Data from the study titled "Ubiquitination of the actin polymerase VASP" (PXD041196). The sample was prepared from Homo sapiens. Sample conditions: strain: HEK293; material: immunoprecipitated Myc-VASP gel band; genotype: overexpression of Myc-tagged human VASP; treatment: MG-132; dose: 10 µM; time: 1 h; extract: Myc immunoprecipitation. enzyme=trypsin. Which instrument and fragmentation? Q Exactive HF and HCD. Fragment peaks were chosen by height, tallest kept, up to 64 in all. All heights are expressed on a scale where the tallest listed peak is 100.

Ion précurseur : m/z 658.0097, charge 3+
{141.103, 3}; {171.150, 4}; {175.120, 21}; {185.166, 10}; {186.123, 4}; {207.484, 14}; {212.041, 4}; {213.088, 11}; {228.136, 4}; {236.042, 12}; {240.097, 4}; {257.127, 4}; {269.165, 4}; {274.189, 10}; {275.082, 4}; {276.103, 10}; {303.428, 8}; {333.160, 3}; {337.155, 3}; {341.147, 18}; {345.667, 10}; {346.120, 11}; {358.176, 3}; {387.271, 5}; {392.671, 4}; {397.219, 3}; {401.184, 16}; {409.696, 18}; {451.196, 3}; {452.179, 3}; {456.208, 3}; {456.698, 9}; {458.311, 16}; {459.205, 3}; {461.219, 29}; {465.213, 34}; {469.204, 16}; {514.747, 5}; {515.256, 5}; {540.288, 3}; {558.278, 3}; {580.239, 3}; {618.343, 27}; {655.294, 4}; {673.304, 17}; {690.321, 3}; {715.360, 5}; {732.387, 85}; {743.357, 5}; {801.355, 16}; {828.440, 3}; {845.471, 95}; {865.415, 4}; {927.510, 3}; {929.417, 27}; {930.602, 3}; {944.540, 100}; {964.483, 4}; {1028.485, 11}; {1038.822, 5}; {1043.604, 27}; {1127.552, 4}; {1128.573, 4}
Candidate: [Carbamidomethyl]-KM[Oxidation]QPDQQVVINC[Carbamidomethyl]AIVR (0.55); alternatively K[Carbamidomethyl]M[Oxidation]QPDQQVVINC[Carbamidomethyl]AIVR (0.35)
The fragments leave the site open.
Source protein: Vasodilator-stimulated phosphoprotein (VASP, P50552); Protein positions: 53-68; Species: Homo sapiens; Neutral mass: 1971.007 Da
Annotation, taking the likeliest candidate:
- 944.540: y8
- 845.471: y7
- 732.387: y6
- 465.213: b7++
- 461.219: b3
- 618.343: y5
- 929.417: b7
- 1043.604: y9
- 175.120: y1
- 341.147: int(QPD)
- 673.304: b5
- 801.355: b6
- 401.184: b6++
- 458.311: y4
- 469.204: int(QPDQ)
- 213.088: int(PD)
- 346.120: int(NC[Carbamidomethyl]A)
- 1028.485: b8
- 276.103: int(M[Oxidation]Q)
- 274.189: y2
- 456.698: b7-NH3++
- 514.747: b8++
- 715.360: y6-NH3
- 387.271: y3
- 228.136: int(QV)
- 1127.552: b9
- 186.123: b1
- 257.127: int(QQ)
- 655.294: b5-H2O
- 392.671: b6-NH3++
- 275.082: int(NC[Carbamidomethyl])
- 865.415: b7-CH4SO
- 269.165: b2-CH4SO
- 459.205: int(INC[Carbamidomethyl]A)
- 333.160: b2
- 828.440: y7-NH3
- 927.510: y8-NH3
- 397.219: b3-CH4SO
- 558.278: b4
- 456.208: b7-H2O++
- 337.155: b5++